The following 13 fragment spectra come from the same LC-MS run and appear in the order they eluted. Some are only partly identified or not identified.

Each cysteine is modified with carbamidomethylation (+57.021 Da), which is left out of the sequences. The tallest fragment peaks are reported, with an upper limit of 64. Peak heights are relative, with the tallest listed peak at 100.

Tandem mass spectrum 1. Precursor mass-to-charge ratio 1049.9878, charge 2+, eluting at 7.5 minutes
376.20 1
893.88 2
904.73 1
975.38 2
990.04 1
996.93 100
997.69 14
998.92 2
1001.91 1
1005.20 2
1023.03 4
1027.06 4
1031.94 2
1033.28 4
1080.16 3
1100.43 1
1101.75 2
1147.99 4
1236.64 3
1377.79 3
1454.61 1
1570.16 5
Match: unknown

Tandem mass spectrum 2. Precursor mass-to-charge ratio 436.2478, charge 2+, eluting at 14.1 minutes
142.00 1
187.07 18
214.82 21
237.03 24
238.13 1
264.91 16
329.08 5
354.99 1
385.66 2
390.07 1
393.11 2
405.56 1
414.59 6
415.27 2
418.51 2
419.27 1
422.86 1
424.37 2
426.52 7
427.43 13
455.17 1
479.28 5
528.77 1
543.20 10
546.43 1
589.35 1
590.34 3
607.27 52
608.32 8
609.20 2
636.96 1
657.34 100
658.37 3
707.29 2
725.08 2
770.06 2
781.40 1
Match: TINPEAVK (75%) / anything else (25%)
Fragment ions: 657.34 [y6], 214.82 [b2 or y4-H2O²⁺], 187.07 [a2], 427.43 [p-H2O²⁺], 543.20 [y5], 329.08 [b3], 658.37 [y6 13C]

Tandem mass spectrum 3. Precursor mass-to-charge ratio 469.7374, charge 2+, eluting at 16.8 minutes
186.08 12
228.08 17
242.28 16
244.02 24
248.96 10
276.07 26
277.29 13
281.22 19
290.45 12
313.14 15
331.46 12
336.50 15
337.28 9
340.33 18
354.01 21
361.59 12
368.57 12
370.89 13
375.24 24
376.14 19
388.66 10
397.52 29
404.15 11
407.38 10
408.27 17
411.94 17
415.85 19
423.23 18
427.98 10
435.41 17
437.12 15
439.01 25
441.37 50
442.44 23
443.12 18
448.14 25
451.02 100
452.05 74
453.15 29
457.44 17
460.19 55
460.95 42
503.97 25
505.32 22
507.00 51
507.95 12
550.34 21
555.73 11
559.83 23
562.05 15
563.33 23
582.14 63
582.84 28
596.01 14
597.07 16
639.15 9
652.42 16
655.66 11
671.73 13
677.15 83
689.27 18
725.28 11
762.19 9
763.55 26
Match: none found

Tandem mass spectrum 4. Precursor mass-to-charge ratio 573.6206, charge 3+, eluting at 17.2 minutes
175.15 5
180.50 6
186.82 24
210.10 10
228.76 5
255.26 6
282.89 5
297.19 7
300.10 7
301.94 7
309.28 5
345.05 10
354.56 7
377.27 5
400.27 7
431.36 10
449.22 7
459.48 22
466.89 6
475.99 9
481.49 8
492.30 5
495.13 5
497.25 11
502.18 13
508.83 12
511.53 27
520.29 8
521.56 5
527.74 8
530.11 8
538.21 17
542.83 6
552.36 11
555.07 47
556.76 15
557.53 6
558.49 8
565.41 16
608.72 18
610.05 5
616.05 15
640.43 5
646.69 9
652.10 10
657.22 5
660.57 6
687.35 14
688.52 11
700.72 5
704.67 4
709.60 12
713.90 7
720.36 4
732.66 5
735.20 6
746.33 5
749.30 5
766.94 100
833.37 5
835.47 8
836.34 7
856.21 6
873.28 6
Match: GEDDAVETVDLGDKKK (65%) / anything else (35%)
Fragment ions: 766.94 [y14²⁺], 555.07 [y15³⁺], 502.18 [y9²⁺], 709.60 [y13²⁺], 652.10 [y12²⁺], 345.05 [y6²⁺]

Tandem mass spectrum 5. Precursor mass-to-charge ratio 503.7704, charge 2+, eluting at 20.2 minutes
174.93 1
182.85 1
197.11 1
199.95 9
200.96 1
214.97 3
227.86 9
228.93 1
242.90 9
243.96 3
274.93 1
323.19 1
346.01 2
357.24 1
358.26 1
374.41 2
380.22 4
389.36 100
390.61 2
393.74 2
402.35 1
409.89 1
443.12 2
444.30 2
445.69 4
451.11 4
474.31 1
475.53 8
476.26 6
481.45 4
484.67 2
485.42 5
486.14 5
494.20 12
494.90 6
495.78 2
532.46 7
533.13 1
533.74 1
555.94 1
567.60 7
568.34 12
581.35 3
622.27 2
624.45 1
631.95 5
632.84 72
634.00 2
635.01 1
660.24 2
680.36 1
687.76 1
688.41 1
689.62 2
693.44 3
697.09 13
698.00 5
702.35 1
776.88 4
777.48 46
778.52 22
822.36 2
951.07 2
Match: no reliable match

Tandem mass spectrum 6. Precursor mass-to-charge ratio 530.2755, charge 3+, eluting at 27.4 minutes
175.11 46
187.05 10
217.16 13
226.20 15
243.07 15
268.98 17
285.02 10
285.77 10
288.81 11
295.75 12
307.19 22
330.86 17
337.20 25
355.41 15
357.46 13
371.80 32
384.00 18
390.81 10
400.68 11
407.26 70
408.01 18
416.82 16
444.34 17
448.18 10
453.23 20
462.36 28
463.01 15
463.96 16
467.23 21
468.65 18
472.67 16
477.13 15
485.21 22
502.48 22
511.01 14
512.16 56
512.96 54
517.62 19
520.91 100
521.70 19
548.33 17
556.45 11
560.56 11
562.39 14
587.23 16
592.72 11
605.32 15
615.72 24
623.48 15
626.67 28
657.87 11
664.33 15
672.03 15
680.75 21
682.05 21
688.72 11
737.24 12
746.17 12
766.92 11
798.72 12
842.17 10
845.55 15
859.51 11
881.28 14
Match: unknown

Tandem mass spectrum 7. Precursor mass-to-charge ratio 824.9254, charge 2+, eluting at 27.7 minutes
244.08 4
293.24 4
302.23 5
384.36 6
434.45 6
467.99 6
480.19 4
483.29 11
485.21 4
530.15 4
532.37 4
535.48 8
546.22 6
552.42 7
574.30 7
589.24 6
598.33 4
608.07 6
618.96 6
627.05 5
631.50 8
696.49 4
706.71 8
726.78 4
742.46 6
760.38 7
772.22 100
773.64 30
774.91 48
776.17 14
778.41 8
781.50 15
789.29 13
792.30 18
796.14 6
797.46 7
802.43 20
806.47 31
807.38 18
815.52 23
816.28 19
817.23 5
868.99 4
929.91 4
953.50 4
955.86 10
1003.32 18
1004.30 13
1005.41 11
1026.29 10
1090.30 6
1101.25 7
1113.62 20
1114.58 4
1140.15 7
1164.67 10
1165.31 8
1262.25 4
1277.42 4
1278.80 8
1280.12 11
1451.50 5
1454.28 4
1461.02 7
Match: no peptide assigned

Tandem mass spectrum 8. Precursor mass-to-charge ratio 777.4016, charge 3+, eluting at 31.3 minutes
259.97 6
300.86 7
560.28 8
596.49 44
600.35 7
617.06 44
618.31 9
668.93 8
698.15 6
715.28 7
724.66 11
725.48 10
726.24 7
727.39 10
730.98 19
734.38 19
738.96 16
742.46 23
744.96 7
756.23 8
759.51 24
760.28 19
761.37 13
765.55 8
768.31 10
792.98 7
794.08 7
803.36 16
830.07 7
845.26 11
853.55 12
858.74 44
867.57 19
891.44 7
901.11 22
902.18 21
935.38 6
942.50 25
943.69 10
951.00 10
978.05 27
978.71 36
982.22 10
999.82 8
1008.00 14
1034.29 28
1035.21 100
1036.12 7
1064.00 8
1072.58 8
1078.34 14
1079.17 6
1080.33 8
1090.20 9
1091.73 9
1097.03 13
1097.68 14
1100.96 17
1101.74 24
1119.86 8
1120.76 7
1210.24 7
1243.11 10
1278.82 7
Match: no peptide assigned

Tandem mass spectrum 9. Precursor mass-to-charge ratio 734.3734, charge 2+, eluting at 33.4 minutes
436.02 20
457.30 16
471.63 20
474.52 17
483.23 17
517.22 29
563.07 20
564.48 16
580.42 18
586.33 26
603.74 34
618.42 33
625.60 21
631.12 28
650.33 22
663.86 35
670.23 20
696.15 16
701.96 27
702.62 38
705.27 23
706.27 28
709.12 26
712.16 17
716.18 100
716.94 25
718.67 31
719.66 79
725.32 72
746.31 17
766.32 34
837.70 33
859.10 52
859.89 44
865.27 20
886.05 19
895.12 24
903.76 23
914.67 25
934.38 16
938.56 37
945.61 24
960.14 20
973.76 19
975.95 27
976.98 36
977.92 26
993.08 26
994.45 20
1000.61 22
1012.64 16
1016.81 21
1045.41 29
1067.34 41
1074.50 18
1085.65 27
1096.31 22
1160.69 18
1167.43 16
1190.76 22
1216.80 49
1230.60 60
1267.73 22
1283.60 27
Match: ISSEITAYLGEER (30%) / anything else (70%)
Fragment ions: 725.32 [p-H2O²⁺], 702.62 [b7], 938.56 [y8], 766.32 [y6], 837.70 [y7], 586.33 [y5-NH3], 1267.73 [y11]

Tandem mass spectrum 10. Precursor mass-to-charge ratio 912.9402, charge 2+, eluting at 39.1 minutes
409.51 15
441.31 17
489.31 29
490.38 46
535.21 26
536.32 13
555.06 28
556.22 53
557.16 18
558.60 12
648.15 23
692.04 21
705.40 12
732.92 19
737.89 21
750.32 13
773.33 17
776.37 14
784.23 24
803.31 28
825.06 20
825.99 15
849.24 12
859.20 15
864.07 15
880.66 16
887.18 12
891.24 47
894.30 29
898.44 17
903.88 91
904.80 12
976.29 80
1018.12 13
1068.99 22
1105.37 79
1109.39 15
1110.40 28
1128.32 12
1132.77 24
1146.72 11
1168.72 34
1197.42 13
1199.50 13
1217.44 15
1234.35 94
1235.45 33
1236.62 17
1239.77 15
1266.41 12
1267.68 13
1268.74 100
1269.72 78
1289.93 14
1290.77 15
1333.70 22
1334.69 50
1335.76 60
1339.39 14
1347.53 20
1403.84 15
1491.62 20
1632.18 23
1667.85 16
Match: no peptide assigned

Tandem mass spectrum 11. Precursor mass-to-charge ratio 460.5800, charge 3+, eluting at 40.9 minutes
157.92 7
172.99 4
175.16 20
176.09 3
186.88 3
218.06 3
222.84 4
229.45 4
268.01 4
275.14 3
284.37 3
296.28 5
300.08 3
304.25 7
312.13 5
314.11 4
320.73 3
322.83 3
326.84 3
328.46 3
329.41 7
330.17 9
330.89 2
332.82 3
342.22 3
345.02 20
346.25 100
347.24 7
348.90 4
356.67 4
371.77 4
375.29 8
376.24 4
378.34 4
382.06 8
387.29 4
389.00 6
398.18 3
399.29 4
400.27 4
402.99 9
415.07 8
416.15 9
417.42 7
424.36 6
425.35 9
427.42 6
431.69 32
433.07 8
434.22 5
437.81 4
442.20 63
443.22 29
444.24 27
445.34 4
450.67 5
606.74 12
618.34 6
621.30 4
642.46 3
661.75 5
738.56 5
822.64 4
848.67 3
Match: none found

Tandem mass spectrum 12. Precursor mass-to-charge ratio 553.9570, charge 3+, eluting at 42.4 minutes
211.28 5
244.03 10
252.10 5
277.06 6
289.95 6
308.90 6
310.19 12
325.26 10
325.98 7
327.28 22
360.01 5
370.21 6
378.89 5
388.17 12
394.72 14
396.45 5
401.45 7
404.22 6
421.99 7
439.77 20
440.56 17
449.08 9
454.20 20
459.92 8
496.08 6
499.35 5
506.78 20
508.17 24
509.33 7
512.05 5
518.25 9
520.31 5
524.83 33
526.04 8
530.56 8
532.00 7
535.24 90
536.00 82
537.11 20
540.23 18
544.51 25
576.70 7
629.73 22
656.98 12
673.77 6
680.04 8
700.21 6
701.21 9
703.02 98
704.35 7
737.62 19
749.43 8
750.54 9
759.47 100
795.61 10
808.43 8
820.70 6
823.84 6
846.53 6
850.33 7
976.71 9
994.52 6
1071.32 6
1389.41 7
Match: AAIFSVGAFGDKWYK (99%)
Fragment ions: 759.47 [y13²⁺], 703.02 [y12²⁺], 508.17 [y8²⁺], 629.73 [y11²⁺], 506.78 [y13³⁺], 310.19 [y2], 750.54 [y13-H2O²⁺], 496.08 [y3], 370.21 [y5²⁺], 846.53 [b9-H2O]

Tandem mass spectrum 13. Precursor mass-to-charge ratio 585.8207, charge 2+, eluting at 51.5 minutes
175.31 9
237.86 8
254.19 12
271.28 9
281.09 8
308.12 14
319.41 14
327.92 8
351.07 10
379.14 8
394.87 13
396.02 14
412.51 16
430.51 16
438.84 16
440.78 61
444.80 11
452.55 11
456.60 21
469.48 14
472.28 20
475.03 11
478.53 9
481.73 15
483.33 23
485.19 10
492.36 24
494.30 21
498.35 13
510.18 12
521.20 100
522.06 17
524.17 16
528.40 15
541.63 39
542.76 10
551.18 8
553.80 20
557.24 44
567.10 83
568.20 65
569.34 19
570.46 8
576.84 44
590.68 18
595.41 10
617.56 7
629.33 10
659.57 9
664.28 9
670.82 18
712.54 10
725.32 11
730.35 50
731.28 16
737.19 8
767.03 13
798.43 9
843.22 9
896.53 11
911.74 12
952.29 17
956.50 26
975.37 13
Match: TLLLTFFCR (80%) / anything else (20%)
Fragment ions: 730.35 [y5], 576.84 [p-H2O²⁺], 956.50 [y7], 731.28 [y5 13C], 629.33 [y4], 843.22 [y6], 175.31 [y1]

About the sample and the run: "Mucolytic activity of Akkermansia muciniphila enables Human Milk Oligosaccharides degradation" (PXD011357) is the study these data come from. Organism of origin: Akkermansia muciniphila ATCC BAA-835. Experimental condition: strain: Muc T (ATCC BAA-835); material: cells; genotype: wild type; medium: basal medium with 0.5% purified mucin; time: 15 h. Digestion of the proteins employed trypsin. Mass spectrometer LTQ Orbitrap, fragmentation CID. Fragment masses are of low resolution, good to about 0.5 m/z.